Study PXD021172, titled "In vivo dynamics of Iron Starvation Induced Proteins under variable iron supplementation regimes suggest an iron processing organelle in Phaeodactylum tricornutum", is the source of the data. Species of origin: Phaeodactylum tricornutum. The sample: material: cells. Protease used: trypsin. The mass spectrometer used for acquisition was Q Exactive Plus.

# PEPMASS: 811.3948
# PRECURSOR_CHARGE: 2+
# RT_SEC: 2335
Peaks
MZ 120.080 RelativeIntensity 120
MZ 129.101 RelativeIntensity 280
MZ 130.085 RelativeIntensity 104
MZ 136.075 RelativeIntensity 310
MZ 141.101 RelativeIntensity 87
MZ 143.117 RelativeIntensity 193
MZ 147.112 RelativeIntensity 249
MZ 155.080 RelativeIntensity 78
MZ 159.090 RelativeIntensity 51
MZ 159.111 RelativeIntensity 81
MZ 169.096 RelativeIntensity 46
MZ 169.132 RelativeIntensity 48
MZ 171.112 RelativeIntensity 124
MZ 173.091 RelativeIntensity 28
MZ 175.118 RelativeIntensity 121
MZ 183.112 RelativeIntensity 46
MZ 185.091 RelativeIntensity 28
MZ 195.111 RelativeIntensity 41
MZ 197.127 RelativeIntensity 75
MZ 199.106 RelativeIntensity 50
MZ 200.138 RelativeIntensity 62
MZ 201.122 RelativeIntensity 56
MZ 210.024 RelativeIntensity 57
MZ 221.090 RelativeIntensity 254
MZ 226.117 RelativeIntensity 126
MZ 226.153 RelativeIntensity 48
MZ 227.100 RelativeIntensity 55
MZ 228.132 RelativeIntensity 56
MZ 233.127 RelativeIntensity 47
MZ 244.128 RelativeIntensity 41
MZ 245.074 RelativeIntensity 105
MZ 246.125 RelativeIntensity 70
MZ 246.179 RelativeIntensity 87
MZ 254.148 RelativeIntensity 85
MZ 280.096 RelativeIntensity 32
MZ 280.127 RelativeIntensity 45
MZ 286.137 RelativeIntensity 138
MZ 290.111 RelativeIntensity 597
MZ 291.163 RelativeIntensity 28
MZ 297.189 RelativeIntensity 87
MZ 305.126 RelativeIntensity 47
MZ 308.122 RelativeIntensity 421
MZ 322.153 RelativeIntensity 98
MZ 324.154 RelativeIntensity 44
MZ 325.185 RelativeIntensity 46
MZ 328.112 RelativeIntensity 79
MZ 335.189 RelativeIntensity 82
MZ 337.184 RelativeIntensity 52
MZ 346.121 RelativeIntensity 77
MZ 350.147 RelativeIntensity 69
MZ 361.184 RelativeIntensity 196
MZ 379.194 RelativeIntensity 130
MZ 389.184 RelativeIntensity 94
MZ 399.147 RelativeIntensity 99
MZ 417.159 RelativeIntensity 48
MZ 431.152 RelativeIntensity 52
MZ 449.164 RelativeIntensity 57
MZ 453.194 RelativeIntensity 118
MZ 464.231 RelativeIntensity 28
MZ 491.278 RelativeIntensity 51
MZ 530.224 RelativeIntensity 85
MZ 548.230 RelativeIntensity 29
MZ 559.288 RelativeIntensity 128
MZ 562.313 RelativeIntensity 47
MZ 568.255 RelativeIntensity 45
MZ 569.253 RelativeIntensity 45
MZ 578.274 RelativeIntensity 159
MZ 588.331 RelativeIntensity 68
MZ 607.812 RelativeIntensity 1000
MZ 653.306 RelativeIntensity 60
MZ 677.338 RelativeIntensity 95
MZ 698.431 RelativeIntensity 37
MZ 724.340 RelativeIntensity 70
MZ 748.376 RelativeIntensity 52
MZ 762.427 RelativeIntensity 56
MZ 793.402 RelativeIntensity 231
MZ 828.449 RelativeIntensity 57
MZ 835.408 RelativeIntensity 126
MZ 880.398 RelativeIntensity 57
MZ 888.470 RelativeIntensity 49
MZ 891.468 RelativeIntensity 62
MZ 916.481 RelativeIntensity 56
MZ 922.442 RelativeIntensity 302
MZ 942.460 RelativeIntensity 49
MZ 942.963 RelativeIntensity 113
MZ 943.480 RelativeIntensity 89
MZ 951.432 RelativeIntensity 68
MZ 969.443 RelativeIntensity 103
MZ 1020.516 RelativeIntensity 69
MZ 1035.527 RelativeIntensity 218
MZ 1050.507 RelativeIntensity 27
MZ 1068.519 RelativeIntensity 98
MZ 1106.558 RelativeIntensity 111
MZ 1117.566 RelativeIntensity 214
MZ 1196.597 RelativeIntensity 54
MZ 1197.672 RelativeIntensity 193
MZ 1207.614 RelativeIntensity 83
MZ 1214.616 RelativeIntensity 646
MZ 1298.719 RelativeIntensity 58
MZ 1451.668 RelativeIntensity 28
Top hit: AVDETALSSAVNESTK 90%
Molecular formula: C66H112N18O29
Theoretical neutral mass: 1620.7843 Da
Share of listed intensity explained: 21%
Bond coverage: 13 of 15
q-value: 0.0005
Source protein: Uncharacterized protein (PTTT1_LOCUS24879, A0A8J9S728)
Location: 23-38
Precursor neutral mass: 1620.775 Da
Order taken from the database: A1-V2, S14-T15
Peaks accounted for: 129.101: y1-H2O, 130.085: y1-NH3, 143.117: a2, 147.112: y1, 171.112: b2, 286.137: b3, 335.189: y3, 464.231: y4, 569.253: b6-H2O, 578.274: y5, 677.338: y6, 748.376: y7, 835.408: y8, 922.442: y9, 1035.527: y10, 1106.558: y11, 1207.614: y12, 1451.668: y14